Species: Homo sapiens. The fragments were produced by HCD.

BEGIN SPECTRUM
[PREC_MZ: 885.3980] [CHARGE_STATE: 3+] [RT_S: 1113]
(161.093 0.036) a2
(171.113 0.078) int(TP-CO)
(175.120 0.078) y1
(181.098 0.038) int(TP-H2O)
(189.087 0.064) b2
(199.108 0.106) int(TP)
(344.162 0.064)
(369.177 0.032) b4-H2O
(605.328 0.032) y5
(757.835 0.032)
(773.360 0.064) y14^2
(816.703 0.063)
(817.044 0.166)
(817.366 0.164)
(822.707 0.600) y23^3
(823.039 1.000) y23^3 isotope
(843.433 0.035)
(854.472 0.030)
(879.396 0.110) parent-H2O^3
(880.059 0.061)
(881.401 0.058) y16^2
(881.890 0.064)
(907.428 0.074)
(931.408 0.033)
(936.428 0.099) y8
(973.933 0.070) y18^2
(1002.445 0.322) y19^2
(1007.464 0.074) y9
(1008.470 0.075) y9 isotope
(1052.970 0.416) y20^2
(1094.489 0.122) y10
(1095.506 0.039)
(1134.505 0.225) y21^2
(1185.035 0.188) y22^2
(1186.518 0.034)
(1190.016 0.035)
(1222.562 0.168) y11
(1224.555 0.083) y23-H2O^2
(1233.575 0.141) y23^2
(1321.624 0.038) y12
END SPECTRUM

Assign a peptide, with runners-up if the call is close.
STPTYTGGQSESHVQSASEDTVTER
Match probability: 99%